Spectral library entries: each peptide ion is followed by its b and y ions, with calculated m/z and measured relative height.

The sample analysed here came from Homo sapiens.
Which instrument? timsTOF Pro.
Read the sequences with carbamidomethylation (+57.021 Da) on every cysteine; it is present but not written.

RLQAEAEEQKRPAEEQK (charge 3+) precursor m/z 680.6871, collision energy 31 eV
404.214[212] y3, 533.257[519] y4, 598.331[673] b5, 621.826[192] y10²⁺, 670.357[942] b11²⁺, 857.448[231] y7, 883.445[1000] b15²⁺, 947.474[942] b16²⁺

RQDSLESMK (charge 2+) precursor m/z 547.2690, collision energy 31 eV
278.153[387] y2, 285.167[1000] b2, 365.185[800] y3, 400.194[525] b3, 487.226[262] b4, 600.310[962] b5, 607.312[513] y5, 694.344[775] y6,
729.353[737] b6, 816.385[763] b7, 937.430[737] y8, 947.425[288] b8

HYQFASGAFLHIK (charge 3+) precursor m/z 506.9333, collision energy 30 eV
255.674[240] y4²⁺, 260.197[170] y2, 301.130[415] b2, 364.726[100] y6²⁺, 397.256[280] y3, 429.188[1000] b3, 436.753[127] y8²⁺, 505.230[57] b9²⁺,
510.340[485] y4, 576.257[441] b4, 647.294[157] b5, 657.408[218] y5, 728.445[131] y6, 785.467[179] y7, 791.347[253] b7, 862.384[92] b8,
872.499[100] y8, 943.536[332] y9